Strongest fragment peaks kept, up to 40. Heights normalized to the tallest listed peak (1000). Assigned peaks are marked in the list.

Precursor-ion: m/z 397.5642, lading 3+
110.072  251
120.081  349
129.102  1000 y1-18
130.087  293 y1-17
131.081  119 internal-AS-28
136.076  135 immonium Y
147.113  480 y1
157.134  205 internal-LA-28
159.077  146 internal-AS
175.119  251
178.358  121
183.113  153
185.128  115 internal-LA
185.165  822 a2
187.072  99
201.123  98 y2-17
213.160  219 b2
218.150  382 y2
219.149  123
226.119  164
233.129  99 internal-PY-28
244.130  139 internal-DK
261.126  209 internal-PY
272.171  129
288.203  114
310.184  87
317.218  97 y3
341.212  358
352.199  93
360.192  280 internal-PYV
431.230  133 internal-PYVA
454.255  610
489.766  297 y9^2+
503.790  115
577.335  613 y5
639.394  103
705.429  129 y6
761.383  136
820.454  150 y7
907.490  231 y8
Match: VLASDKPYVAK
Confidence: firm, 99%
Modifications: none
Calculated monoisotopic mass: 1189.6707 Da
Explained intensity: 66%
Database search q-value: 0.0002
Protein: RNA polymerase sigma factor RpoD (rpoD, Q9KUK1)
Location: 331-341
Precursor neutral mass: 1189.671 Da
Order not shown by the fragments: V1-L2, P7-Y8

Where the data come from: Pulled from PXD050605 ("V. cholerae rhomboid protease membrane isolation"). The sample was taken from Vibrio cholerae O1 biovar El Tor str. N16961. Sample details: strain: N16961; material: membrane fraction; fraction: gel band 10. Peptides were generated by digestion with trypsin. Acquired on Orbitrap Fusion Lumos.